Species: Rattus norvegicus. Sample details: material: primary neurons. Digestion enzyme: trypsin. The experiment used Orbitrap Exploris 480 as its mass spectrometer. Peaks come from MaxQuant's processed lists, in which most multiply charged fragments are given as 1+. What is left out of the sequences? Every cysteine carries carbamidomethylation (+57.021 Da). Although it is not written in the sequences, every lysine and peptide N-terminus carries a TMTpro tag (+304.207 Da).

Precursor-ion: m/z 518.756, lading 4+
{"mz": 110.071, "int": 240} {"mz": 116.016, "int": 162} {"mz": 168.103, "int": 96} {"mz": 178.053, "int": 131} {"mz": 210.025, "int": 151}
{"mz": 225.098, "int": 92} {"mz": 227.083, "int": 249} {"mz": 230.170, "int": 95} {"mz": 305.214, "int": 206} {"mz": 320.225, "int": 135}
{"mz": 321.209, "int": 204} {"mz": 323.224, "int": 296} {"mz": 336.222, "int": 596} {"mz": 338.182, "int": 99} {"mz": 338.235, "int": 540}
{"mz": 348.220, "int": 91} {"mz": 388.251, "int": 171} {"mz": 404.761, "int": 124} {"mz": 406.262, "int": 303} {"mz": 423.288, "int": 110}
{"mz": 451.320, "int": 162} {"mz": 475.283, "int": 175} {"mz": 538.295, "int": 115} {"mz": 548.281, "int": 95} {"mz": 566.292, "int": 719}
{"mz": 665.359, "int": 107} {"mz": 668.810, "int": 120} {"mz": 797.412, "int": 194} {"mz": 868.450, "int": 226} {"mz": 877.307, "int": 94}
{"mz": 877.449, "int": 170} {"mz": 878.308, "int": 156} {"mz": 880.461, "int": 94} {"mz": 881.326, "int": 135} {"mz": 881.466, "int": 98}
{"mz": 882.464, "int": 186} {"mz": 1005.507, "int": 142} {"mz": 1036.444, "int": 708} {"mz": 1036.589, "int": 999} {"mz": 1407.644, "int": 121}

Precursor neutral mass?
Evaluating 4 × (m/z − 1.00728) gives 2070.995 Da.

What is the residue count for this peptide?
Length: 13 residues.

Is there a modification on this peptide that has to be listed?
Modifications to report: none.

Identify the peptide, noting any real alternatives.
TCVADESHAGCEK
Estimated probability: 0.99

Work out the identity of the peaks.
[(110.071, "imm H"), (305.214, "intact tag"), (406.262, "b(1)"), (451.320, "y(1)"), (538.295, "a(2)"), (548.281, "b(2)-18"), (566.292, "b(2)"), (665.359, "b(3)"), (668.810, "y(9)(2+)"), (797.412, "y(4)"), (868.450, "y(5)"), (1005.507, "y(6)"), (1407.644, "y(10)")]

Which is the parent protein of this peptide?
Albumin (ALB, P02769, Bos taurus), residues 76 to 88.